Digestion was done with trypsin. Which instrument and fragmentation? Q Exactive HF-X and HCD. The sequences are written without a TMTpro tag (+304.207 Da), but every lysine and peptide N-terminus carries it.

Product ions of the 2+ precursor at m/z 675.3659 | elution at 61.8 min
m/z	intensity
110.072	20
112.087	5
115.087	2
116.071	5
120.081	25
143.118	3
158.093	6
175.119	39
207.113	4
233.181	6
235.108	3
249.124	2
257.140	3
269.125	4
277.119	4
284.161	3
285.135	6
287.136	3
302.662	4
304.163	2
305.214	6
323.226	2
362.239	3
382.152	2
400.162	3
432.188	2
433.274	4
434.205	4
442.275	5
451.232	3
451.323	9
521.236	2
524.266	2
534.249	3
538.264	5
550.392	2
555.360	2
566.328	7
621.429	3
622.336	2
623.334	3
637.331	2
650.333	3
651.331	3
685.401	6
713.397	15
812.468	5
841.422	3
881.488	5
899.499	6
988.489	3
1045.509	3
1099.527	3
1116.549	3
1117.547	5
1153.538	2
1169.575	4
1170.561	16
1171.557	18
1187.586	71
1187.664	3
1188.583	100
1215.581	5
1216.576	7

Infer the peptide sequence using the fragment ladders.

Precursor at m/z 675.3659 and 2+, hence neutral mass 1348.717 Da.

y series | from C-terminus | start H2O + H+ (19.018):
y1 175.119: +156.101 = R
y2 304.163: +129.044 = E
y3 451.232: +147.069 = F
y4 538.264: +87.032 = S
y5 637.331: +99.067 = V
y7 841.422: +204.091 = tentatively F + G, order unknown
y8 988.489: +147.067 = F
Subtracting the last y ion from MH+: 361.24 = G with the terminal +304.21

Starting from a proton (1.007), the b series reads from the N-terminus:
b1 362.239: +361.232 = G with the terminal +304.21
b3 566.328: +204.089 = tentatively F + G, order unknown
b4 713.397: +147.069 = F
b5 812.468: +99.071 = V
b6 899.499: +87.031 = S
MH+ minus water minus the last b ion: 432.21 = residues left unassigned

b 566.328 plus y 841.422 differs from the neutral mass plus two protons by 57.02 = G

Peptide: GFGFVSFER | calculated mass: 1348.710 Da.

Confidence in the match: 0.99
Explained peaks: 112.087 Imm-R-NH3; 120.081 Imm-F; 158.093 y1-NH3+; 175.119 y1+; 287.136 y2-NH3+; 304.163 y2+; 305.214 cleaved tag; 362.239 b1+; 434.205 y3-NH3+; 451.232 y3+; 521.236 y4-NH3+; 538.264 y4+; 566.328 b3+; 637.331 y5+; 685.401 a4+; 713.397 b4+; 812.468 b5+; 841.422 y7+; 881.488 b6-H2O+; 899.499 b6+; 988.489 y8+